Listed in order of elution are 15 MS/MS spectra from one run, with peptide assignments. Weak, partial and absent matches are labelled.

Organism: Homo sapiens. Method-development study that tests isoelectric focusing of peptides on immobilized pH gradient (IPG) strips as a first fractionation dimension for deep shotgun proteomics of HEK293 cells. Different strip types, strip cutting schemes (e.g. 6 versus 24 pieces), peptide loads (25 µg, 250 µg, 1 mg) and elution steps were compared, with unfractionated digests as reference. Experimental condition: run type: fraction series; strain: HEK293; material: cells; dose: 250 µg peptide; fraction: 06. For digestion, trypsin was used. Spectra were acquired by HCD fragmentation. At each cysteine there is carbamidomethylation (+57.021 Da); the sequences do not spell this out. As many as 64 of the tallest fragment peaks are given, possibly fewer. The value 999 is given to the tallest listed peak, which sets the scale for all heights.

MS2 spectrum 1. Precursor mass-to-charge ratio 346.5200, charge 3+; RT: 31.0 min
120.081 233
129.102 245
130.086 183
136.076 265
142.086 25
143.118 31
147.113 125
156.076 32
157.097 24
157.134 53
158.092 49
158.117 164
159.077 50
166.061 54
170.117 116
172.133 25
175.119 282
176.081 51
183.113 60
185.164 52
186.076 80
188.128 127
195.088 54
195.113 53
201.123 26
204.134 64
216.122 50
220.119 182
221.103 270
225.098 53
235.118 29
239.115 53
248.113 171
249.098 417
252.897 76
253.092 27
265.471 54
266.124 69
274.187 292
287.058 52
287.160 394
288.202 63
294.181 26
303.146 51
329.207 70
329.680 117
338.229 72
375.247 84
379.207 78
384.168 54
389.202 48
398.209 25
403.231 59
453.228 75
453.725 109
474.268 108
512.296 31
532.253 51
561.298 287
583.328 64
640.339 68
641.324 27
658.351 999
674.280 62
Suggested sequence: LQHPSAEVR with an M+1 precursor, strong, 90%
What each peak is:
mz,ion
658.351,y6
274.187,y2
561.298,y5
175.119,y1
329.680,y6++
453.725,y8-NH3++
474.268,y4
379.207,b3
453.228,y8-H2O++
640.339,y6-H2O
403.231,y3
158.092,y1-NH3
389.202,y7-H2O++
641.324,y6-NH3
398.209,y7++

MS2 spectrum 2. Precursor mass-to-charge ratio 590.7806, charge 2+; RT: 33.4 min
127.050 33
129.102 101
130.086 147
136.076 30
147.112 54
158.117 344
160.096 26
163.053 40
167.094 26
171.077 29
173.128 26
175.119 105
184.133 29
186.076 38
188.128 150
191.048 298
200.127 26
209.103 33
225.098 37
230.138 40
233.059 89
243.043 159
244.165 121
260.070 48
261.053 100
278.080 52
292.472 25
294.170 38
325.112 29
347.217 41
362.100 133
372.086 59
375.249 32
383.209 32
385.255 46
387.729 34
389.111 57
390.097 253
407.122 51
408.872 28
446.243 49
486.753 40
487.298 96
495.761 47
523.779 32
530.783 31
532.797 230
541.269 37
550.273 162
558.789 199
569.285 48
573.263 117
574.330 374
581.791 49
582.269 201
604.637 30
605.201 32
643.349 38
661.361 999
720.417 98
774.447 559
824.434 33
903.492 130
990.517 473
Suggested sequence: (+43.01)-M(+15.99)SELSSSRPK, very strong, 99%
What each peak is:
mz,ion
661.361,y6
774.447,y7
990.517,y9
574.330,y5
191.048,b1
582.269,precursor-NH3++
130.086,y1-NH3
903.492,y8
244.165,y2
129.102,y1-H2O
487.298,y4
389.111,b3-H2O
147.112,y1
278.080,b2
407.122,b3
260.070,b2-H2O
495.761,y9++
163.053,a1
643.349,y6-H2O
387.729,y7++

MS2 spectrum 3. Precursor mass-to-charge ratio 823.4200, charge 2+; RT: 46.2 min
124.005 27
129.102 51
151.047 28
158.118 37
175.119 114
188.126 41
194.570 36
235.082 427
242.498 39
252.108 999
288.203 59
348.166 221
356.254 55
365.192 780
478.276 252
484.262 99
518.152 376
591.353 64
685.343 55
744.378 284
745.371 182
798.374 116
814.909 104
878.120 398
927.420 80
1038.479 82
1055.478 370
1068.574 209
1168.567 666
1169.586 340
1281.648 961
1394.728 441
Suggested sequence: NHIILQENAQ(+0.98)HATR, moderate, 75% / NHIILQEN(+0.98)AQHATR, very weak, 25%
What each peak is for the first candidate:
mz,ion
252.108,b2
1281.648,y11
365.192,b3
1168.567,y10
1394.728,y12
235.082,b2-NH3
1055.478,y9
478.276,b4
348.166,b3-NH3
798.374,y7
175.119,y1
814.909,precursor-NH3++
484.262,y4
927.420,y8
591.353,b5

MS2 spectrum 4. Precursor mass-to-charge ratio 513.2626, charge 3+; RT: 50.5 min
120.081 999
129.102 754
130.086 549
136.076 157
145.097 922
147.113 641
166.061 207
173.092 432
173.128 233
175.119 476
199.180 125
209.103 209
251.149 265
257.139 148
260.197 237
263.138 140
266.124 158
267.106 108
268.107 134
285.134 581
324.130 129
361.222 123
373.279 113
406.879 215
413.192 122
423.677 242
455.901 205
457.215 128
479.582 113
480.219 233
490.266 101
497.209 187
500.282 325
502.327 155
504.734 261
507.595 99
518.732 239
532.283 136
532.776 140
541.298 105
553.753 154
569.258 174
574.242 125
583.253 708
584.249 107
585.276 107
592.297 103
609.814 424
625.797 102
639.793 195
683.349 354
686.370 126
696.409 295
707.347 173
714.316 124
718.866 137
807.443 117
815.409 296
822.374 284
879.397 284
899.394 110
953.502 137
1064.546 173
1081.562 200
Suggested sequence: TAFHQEQGHQ(+0.98)LLK, very strong, 99%
What each peak is:
mz,ion
120.081,imm(F)
145.097,a2
129.102,y1-H2O
583.253,b10++
147.113,y1
285.134,int(FH)
130.086,y1-NH3
173.092,b2
609.814,y10++
683.349,y11++
696.409,y6
518.732,b9++
260.197,y2
406.879,y10+++
455.901,y11+++
1081.562,y9
639.793,b11++
266.124,int(HQ)
502.327,y4
257.139,int(FH-CO)
532.776,y9-NH3++
953.502,y8
718.866,y12++
532.283,y9-H2O++
324.130,int(GHQ(+0.98))
457.215,b4
574.242,b10-H2O++
714.316,b6
413.192,int(FHQ)
373.279,y3
479.582,y12+++
899.394,b8
267.106,int(HQ(+0.98))
585.276,b5

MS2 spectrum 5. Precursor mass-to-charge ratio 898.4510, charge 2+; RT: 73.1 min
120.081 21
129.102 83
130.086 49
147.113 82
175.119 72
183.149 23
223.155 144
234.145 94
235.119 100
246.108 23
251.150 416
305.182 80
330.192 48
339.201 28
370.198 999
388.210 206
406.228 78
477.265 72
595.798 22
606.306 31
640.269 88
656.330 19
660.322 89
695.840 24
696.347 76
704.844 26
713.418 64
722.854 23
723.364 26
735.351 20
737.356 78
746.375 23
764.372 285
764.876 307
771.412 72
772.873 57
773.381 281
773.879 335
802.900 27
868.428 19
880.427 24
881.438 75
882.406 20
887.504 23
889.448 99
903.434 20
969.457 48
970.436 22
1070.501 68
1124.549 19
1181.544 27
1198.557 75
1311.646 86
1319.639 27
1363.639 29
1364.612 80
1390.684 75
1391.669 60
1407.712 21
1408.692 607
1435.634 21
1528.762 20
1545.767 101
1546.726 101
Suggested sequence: HLHPIQTSFQ(+0.98)EATASK, very strong, 99%
What each peak is:
mz,ion
370.198,b3-H2O
1408.692,y13
251.150,b2
773.879,y14++ 13C
764.876,y14-NH3++
764.372,y14-H2O++
773.381,y14++
388.210,b3
223.155,a2
1545.767,y14
235.119,int(HP)
889.448,precursor-H2O++
234.145,y2
660.322,b11++
1311.646,y12
129.102,y1-H2O
147.113,y1
305.182,y3
737.356,b13-H2O++
406.228,y4
696.347,y13-NH3++
1390.684,b12
1198.557,y11
477.265,y5
1070.501,y10
1391.669,y13-NH3
772.873,b14-H2O++
130.086,y1-NH3
969.457,y9
606.306,y6
339.201,int(PIQ)
1319.639,b11
1181.544,y11-NH3
704.844,y13++
695.840,b12++
746.375,b13++
595.798,b10++
120.081,imm(F)
735.351,y7
882.406,y8
656.330,y12++

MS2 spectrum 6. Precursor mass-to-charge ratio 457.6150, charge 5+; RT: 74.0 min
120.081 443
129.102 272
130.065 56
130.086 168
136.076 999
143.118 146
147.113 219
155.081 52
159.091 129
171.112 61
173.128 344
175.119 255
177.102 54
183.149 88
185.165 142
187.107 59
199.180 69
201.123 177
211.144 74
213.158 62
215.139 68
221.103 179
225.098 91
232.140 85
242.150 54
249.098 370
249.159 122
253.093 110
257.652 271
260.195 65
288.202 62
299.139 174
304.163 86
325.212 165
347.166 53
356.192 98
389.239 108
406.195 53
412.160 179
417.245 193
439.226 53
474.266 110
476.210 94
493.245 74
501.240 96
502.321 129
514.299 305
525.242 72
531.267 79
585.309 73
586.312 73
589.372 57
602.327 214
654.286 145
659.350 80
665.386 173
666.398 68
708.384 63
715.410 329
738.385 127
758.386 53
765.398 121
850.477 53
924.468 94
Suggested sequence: YYIDHNTNTTHWSHPLER, strong, 90%
What each peak is:
mz,ion
136.076,imm(Y)
514.299,y4
257.652,y4++
175.119,y1
417.245,y3
299.139,a2
159.091,imm(W)
738.385,y6
924.468,y7
304.163,y2
531.267,y8++

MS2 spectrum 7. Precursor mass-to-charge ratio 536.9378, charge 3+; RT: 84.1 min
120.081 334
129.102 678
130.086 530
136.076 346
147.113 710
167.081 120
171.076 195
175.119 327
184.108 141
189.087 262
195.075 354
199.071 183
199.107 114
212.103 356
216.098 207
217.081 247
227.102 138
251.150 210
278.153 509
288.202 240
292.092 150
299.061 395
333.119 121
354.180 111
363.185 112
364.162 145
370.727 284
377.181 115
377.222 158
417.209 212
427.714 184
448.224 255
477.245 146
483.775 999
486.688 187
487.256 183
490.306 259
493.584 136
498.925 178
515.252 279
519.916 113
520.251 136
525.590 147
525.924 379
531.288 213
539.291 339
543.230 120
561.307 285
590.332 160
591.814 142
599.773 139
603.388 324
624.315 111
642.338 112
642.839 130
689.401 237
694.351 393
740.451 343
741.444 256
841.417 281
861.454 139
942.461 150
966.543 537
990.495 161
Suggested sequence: NPNTSEPQ(+0.98)HLLVMK, very strong, 99%
What each peak is:
mz,ion
483.775,y8++
147.113,y1
129.102,y1-H2O
966.543,y8
130.086,y1-NH3
278.153,y2
212.103,b2
195.075,b2-NH3
740.451,y6
539.291,y9-H2O++
603.388,y5
370.727,y6++
490.306,y4
689.401,int(PQ(+0.98)HLLV)
498.925,y13+++
590.332,int(PQ(+0.98)HLL)
377.222,y3
477.245,int(PQ(+0.98)HL)
364.162,int(PQ(+0.98)H)
591.814,y10++
184.108,a2
642.839,y11++ 13C
642.338,y11++

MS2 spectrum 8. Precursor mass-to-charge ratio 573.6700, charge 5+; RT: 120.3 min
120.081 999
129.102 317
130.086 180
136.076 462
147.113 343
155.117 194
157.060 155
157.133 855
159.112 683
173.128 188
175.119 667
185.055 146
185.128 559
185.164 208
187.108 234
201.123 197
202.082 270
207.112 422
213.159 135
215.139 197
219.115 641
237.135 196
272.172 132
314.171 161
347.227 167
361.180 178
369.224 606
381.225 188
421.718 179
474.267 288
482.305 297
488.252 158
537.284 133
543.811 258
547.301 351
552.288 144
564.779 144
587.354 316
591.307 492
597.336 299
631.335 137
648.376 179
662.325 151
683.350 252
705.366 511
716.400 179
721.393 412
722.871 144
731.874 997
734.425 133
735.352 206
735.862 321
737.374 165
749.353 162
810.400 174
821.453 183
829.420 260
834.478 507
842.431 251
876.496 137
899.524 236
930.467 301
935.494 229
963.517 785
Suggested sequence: SNSFN(+0.98)STFEHHLPPSPLEHGTPFQR, moderate, 80% / SN(+0.98)SFNSTFEHHLPPSPLEHGTPFQR, very weak, 5%
What each peak is for the first candidate:
mz,ion
120.081,imm(F)
731.874,y13++
175.119,y1
705.366,y6
591.307,y10++
547.301,y4
202.082,b2
683.350,y12++
842.431,y7
421.718,y7++
810.400,y21+++
488.252,y13+++
185.055,b2-NH3
722.871,y13-H2O++

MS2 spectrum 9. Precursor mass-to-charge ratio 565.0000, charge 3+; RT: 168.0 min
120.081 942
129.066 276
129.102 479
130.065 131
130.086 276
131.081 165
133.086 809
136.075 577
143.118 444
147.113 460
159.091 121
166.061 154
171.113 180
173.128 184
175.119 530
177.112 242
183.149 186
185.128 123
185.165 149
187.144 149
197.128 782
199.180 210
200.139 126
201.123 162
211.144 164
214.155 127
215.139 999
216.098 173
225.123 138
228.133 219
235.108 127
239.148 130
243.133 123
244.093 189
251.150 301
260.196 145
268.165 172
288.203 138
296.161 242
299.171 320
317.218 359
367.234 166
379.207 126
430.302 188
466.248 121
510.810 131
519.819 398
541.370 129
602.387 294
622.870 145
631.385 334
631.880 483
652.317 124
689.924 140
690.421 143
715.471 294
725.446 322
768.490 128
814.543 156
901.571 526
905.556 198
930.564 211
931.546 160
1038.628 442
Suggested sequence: EIAVQIHSVITAIGIK with an M+1 precursor, weak, 50% / EIAVQ(+0.98)IHSVITAIGIK, weak, 40%
What each peak is for the first candidate:
mz,ion
215.139,a2
901.571,y9
631.880,y12-NH3++
129.102,y1-H2O
147.113,y1
1038.628,y10
519.819,y10++
317.218,y3
631.385,y12-H2O++
725.446,y14++
299.171,int(AVQ)
602.387,y6
715.471,y7
130.086,y1-NH3
296.161,b3-H2O
430.302,y4
814.543,y8
260.196,y2
690.421,y13++ 13C
689.924,y13++
225.123,b2-H2O
510.810,y10-H2O++
379.207,int(QIH)
243.133,b2

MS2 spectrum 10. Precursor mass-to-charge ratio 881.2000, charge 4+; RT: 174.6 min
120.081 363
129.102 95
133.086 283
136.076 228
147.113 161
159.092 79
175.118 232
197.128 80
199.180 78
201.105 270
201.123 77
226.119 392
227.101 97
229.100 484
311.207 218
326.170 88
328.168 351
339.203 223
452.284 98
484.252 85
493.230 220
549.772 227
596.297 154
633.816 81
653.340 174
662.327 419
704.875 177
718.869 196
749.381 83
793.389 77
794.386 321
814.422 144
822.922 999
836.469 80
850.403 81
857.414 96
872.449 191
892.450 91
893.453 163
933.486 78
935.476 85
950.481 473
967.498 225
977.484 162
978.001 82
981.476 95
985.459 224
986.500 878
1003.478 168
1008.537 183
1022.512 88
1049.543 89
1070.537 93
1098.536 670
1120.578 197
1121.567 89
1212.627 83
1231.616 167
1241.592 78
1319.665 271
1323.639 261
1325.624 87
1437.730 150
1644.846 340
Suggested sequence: MPYLSHQQLPAGILPMVPEVAQAVGVSQGHHTK with an M+1 precursor, strong, 90%
What each peak is:
mz,ion
822.922,y16++
986.500,y19++
1098.536,b9
229.100,b2
950.481,y9
662.327,b12++
226.119,int(PAG)
328.168,int(PMV)
1644.846,y16
794.386,y7
1319.665,y13
201.105,a2
1323.639,b12
136.076,imm(Y)
549.772,b9++
985.459,b8
339.203,int(QLP)
493.230,b8++
1120.578,y11
718.869,b13++
872.449,y17++
1231.616,y12-NH3
893.453,y8
977.484,y19-H2O++
147.113,y1
596.297,int(PEVAQA)
814.422,y16-NH3++
452.284,int(PAGIL)
227.101,int(PE)
129.102,y1-H2O
1070.537,a9
1049.543,y10
326.170,int(VPE)
978.001,y19-NH3++
633.816,b11++
197.128,int(VP)
201.123,int(LS)

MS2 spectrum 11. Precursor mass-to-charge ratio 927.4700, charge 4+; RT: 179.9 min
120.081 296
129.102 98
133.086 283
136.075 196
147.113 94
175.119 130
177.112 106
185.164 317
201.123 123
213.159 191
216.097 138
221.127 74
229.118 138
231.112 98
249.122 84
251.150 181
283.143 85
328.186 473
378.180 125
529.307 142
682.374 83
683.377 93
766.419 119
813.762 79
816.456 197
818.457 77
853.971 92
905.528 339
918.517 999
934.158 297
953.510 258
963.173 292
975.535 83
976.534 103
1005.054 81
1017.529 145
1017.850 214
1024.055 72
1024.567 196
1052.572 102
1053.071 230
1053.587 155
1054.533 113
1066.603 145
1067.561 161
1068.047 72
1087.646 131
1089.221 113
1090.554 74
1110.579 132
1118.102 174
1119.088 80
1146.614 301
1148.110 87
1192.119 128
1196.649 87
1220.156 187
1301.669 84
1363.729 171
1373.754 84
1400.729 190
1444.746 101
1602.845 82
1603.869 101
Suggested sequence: VIDLSQ(+0.98)YSPTYFGPEHAQVLSGHLLHSSLPGLSR, weak, 60% / VIDLSQYSPTYFGPEHAQVLSGHLLHSSLPGLSR with an M+1 precursor, very weak, 30%
What each peak is for the first candidate:
mz,ion
328.186,b3
185.164,a2
1146.614,y22++
934.158,y26+++
120.081,imm(F)
963.173,y27+++
953.510,y9
816.456,y8
136.075,imm(Y)
213.159,b2
1400.729,y26++
1220.156,y23++
251.150,int(HL)
1118.102,y21++
1017.529,y28+++
1066.603,y10
529.307,y5
229.118,int(ID)
175.119,y1
201.123,int(LS)
1373.754,y13
1301.669,y24++
1005.054,y19++
813.762,y23+++

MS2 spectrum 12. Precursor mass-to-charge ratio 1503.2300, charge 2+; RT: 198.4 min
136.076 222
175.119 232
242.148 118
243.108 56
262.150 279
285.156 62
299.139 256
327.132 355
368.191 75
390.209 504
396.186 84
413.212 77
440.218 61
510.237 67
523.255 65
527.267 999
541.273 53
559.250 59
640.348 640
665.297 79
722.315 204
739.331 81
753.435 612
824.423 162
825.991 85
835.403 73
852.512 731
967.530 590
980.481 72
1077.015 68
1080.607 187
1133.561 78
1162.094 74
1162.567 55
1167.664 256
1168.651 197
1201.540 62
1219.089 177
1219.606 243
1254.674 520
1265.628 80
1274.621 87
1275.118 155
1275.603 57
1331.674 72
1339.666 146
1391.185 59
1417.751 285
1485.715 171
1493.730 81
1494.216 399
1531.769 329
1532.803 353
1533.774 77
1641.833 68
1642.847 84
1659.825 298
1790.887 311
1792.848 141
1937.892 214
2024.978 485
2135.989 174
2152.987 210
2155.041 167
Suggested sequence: YYIQNGIQSFMQNYSSIDVLLHQSR with an M+1 precursor, strong, 90%
What each peak is:
mz,ion
527.267,y4
852.512,y7
640.348,y5
753.435,y6
967.530,y8
1254.674,y11
390.209,y3
2024.978,y17
1494.216,precursor-NH3++
327.132,b2
1531.769,y13
1790.887,y15
1659.825,y14
1417.751,y12
262.150,y2
1167.664,y10
299.139,a2
175.119,y1
136.076,imm(Y)
2152.987,b18
722.315,b6-NH3
1080.607,y9
1219.089,y21++
2135.989,y18-NH3
1275.118,y22-NH3++ 13C
1339.666,y23++
242.148,int(IQ)
1274.621,y22-NH3++
1642.847,y14-NH3
739.331,b6
1493.730,precursor-H2O++
665.297,b5-NH3
1133.561,y19++
413.212,int(IQNG)
1162.094,y20++
835.403,b7-NH3
980.481,b8
1641.833,y14-H2O
1077.015,y18++
510.237,y4-NH3
285.156,int(NGI)
440.218,b3
243.108,int(QN)

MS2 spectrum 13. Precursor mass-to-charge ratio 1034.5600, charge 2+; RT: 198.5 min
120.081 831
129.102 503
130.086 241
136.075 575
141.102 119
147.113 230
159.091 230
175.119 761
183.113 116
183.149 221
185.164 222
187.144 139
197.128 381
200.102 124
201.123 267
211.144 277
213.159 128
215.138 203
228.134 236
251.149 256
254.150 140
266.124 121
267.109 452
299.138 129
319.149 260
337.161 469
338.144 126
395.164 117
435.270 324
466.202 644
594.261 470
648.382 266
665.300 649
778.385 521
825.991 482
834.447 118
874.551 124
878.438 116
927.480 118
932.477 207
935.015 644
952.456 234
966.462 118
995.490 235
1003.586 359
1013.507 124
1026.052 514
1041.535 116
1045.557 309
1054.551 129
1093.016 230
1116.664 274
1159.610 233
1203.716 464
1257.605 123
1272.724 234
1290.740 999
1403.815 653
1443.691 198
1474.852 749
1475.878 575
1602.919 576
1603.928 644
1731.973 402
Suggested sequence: AQHQ(+0.98)QALSSLELLNVLFR, very strong, 98%
What each peak is:
mz,ion
1290.740,y11
120.081,imm(F)
175.119,y1
1474.852,y13
1403.815,y12
665.300,b6
466.202,b4
935.015,y16++
1603.928,y14 13C
1602.919,y14
778.385,b7
1026.052,precursor-NH3++
594.261,b5
337.161,b3
1203.716,y10
267.109,int(HQ(+0.98))
1731.973,y15
1003.586,y8
435.270,y3
1116.664,y9
201.123,int(LS)
648.382,y5
319.149,b3-H2O
228.134,int(LN)
1272.724,y11-H2O
952.456,b9
185.164,int(VL-CO)
213.159,int(VL)
200.102,b2
874.551,y7
266.124,int(QH)
395.164,int(QHQ(+0.98))
183.113,int(LS-H2O)

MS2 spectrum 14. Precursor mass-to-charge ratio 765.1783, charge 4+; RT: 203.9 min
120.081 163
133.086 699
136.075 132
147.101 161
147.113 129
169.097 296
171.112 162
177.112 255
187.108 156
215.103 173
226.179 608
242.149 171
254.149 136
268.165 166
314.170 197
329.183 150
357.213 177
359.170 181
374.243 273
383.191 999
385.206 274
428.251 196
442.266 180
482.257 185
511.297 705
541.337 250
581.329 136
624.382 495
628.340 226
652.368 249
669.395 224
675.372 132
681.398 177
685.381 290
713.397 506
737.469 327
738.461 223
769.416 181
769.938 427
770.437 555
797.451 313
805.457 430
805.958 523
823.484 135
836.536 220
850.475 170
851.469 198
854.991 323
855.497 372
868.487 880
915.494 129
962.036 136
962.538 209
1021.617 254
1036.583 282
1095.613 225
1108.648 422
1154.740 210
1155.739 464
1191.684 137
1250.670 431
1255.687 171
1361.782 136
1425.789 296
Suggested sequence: VGVTALQQAPAVDVVAIGLM(+15.99)SGQVIIHNIK, very strong, 99%
What each peak is:
mz,ion
383.191,int(PAVD)
868.487,b9
511.297,y4
770.437,y14++ 13C
805.958,y15++ 13C
713.397,y13++
624.382,y5
1250.670,b13
805.457,y15++
769.938,y14++
1108.648,y10
855.497,y16++ 13C
737.469,y6
854.991,y16++
797.451,b8
169.097,int(AP)
1425.789,y13
1036.583,b11
385.206,int(AVDV)
374.243,y3
1021.617,y9
541.337,b6
652.368,b7-NH3
628.340,y11++
1095.613,y21++
669.395,b7
836.536,y7
962.538,y18++ 13C
851.469,b9-NH3
314.170,int(VDV)
428.251,b5
482.257,int(PAVDV)
681.398,y13-CH4SO++
357.213,b4
215.103,int(VD)
242.149,int(LQ)
1255.687,y11
850.475,b9-H2O
268.165,int(PAV)
171.112,int(AV)
187.108,int(VD-CO)
329.183,int(GVTA)
1191.684,y11-CH4SO
1361.782,y13-CH4SO
962.036,y18++
581.329,int(PAVDVV)
147.113,y1

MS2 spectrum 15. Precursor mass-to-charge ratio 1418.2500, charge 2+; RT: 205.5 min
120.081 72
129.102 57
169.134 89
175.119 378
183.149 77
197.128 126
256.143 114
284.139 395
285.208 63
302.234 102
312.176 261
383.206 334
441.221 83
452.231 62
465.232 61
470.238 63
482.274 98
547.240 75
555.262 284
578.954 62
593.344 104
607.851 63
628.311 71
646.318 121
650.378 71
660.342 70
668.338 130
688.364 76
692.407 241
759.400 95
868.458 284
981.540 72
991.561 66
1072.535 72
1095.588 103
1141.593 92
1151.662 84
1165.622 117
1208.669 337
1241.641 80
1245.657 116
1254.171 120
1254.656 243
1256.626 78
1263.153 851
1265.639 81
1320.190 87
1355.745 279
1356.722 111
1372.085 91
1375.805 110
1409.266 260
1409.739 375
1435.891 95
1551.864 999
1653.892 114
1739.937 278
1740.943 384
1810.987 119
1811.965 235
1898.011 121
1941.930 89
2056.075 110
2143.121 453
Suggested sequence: VPIPWVSGTSASTPVFGGILSLINEHR with an M+1 precursor, strong, 90%
What each peak is:
mz,ion
1551.864,y14
1263.153,y24++
2143.121,y21
284.139,int(PW)
1740.943,y16 13C
175.119,y1
1208.669,y11
383.206,int(PWV)
868.458,y7
555.262,y4
1355.745,y12
1739.937,y16
312.176,y2
1409.266,precursor-NH3++
1254.656,y24-NH3++
692.407,b6
668.338,y5
197.128,b2
1898.011,y18
1254.171,y24-H2O++
1810.987,y17
256.143,int(PW-CO)
2056.075,y20
593.344,b5
1095.588,b11
169.134,a2
1151.662,y10
441.221,y3
1265.639,b13-H2O
120.081,imm(F)
981.540,y8
628.311,int(PWVSGT)
470.238,int(PWVS)